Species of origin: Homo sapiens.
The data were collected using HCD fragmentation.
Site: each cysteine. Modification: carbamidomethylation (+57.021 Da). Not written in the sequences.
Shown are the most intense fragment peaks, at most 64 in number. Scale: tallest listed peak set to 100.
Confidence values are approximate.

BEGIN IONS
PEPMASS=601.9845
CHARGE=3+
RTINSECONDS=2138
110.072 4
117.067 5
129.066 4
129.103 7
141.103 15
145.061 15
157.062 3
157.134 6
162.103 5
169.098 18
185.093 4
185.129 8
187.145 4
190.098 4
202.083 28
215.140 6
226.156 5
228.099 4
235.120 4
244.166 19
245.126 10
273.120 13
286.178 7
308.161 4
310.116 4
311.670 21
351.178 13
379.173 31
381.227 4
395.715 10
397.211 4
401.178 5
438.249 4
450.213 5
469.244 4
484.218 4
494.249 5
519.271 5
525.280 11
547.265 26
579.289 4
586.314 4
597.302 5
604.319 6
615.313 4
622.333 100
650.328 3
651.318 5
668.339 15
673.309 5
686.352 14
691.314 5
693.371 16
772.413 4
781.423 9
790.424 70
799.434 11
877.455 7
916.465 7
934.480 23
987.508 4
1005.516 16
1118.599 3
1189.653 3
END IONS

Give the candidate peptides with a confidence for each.
SGGAQTLALAGSPAPSGHPK - firm

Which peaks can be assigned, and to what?
110.072  H immonium
117.067  a_2
129.066  int. GA
129.103  y_1-H2O
141.103  int. PA-CO
145.061  b_2
157.134  int. LA-CO
169.098  int. PA
185.093  int. SP
185.129  int. LA
187.145  int. TL-CO
202.083  b_3
215.140  int. TL
226.156  y_2-H2O
235.120  int. HP
244.166  y_2
245.126  a_4
273.120  b_4
286.178  int. TLA
311.670  y_6 2+
379.173  int. PSGH
381.227  y_3
395.715  y_8 2+
401.178  b_5
438.249  y_4
484.218  b_6-H2O
525.280  y_5
547.265  int. PAPSGH
586.314  y_13-H2O 2+
597.302  b_7-H2O
604.319  y_6-H2O
615.313  b_7
622.333  y_6
668.339  b_8-H2O
686.352  b_8
693.371  y_7
772.413  y_8-H2O
781.423  b_9-H2O
790.424  y_8
799.434  b_9
877.455  y_9
916.465  y_10-H2O
934.480  y_10
987.508  y_11-H2O
1005.516  y_11
1118.599  y_12

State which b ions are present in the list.
b2, b3, b4, b5, b7, b8 and b9.

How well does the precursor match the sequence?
+2.3 ppm, based on a calculated m/z of 601.9831.

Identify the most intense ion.
m/z 622.333: y_6, the last 6 residues (PSGHPK), charge 1+.

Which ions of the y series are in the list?
y2, y3, y4, y5, y6, y7, y8, y9, y10, y11 and y12.